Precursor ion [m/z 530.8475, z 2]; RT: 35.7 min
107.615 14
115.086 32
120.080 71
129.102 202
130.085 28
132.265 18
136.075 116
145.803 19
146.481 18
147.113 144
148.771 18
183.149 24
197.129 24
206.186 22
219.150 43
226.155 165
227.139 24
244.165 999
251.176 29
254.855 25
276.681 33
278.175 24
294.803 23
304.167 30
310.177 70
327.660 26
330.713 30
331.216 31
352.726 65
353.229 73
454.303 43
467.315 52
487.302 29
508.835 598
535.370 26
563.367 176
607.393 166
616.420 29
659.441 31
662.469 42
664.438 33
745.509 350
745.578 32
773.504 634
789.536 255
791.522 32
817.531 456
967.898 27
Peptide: [Delta:H(2)C(2)]-TLRPLPLPK (medium, 80%)
Precursor neutral mass: 1059.680 Da
Interpreted peaks:
m/z 147.113: y1
m/z 244.165: y2
m/z 454.303: y4
m/z 664.438: y6
m/z 467.315: y8++
m/z 607.393: b5
m/z 352.726: b6++
m/z 817.531: b7
m/z 129.102: y1-H2O
m/z 130.085: y1-NH3
m/z 226.155: y2-H2O
m/z 227.139: y2-NH3
m/z 789.536: a7

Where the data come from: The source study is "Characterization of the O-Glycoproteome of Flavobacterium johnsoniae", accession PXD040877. Sample origin: Flavobacterium johnsoniae UW101. Sample conditions: strain: UW101; extract: SDS-PAGE gel bands, trypsin digest. Peptides were produced with trypsin as the protease. Spectra from Orbitrap Fusion Lumos.